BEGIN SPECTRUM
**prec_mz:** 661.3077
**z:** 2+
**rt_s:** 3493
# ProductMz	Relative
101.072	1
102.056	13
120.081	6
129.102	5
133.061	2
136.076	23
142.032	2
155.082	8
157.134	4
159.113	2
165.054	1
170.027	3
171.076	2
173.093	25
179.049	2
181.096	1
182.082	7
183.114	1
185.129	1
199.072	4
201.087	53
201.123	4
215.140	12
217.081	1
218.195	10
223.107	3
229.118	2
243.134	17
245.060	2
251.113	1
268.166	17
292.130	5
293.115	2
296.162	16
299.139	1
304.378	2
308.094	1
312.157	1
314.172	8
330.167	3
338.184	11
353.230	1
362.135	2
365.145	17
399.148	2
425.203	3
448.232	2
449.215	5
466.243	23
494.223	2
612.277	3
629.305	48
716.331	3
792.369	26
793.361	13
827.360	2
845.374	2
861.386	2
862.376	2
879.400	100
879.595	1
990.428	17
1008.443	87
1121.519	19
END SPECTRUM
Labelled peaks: 182.082 = y_1; 338.184 = y_2; 466.243 = y_3; 629.305 = y_4; 792.369 = y_5; 879.400 = y_6; 1008.443 = y_7; 1121.519 = y_8; 201.087 = b_2; 314.172 = b_3; 448.232 = y_3-H2O; 449.215 = y_3-NH3; 612.277 = y_4-NH3; 861.386 = y_6-H2O; 862.376 = y_6-NH3; 990.428 = y_7-H2O; 296.162 = b_3-H2O; 425.203 = b_4-H2O; 102.056 = a_1; 173.093 = a_2; 157.134 = internal AI-CO; 185.129 = internal AI; 199.072 = internal ES-H2O; 215.140 = internal IE-CO; 217.081 = internal ES; 243.134 = internal IE; 292.130 = internal YQ; 312.157 = internal IES-H2O; 330.167 = internal IES; 101.072 = imm(Q); 136.076 = imm(Y)
Proposed peptide: EAIESYYQRY 99%
PTMs: none
Elemental formula: C60H84N14O20
Error: +1.7 ppm
Matched intensity: 81%
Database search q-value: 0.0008
Species: Homo sapiens
Measured neutral mass: 1320.601 Da

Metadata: The sample comes from Homo sapiens. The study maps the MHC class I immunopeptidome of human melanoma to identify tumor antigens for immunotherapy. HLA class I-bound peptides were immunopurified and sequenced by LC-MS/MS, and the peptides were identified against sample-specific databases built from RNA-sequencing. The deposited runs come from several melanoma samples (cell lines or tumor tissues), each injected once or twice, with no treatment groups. Recorded for this sample: extract: MHC class I immunoprecipitated peptides. Sample preparation did not include digestion with a protease. Measurements were performed with orbitrap as the instrument.